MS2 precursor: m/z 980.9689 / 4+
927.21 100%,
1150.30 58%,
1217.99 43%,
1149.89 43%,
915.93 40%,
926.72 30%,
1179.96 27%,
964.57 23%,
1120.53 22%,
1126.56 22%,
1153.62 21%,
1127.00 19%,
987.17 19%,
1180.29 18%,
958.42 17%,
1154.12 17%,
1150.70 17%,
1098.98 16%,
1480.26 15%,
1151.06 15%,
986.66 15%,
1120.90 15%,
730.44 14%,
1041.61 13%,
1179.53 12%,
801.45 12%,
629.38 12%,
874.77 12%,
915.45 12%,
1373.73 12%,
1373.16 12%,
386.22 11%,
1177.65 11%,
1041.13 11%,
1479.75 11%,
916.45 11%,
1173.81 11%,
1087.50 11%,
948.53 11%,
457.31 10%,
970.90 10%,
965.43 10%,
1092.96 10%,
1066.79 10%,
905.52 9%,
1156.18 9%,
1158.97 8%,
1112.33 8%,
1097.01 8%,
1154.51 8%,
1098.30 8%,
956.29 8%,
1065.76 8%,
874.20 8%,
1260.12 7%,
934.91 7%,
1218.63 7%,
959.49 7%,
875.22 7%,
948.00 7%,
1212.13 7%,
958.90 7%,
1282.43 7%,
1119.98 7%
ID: [TMTpro]-MVFYIEAC[Carbamidomethyl]ESGSMMNHLPDNINVYATTAANPR
Match confidence: good
PTMs: a TMTpro tag on the N-terminus and carbamidomethylation on C8
Error: +3.5 ppm
Explained intensity: 13%
Taxon: Macaca mulatta
Neutral mass: 3919.846 Da
Stretches of unproven order: M1-I5, E6-I21, N22-V23, T27-A28, N30-R32
Marked peaks:
m/z 386.22: y3
m/z 457.31: y4
m/z 629.38: y6
m/z 730.44: y7
m/z 801.45: y8
m/z 958.42: b5
m/z 964.57: y9
m/z 965.43: y9 M+1
m/z 1087.50: b6 or b16-H2O^2
m/z 1177.65: y11

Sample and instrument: Taxon: Macaca mulatta. Recorded for this sample: run type: fraction series; material: seminal fluid; mixed conditions: pre-THC, moderate THC, heavy THC and post-discontinuation samples plus pooled reference. Cleavage enzyme: trypsin. MS used: Orbitrap Fusion. Fragments were measured at unit resolution, so match them within 0.5 m/z.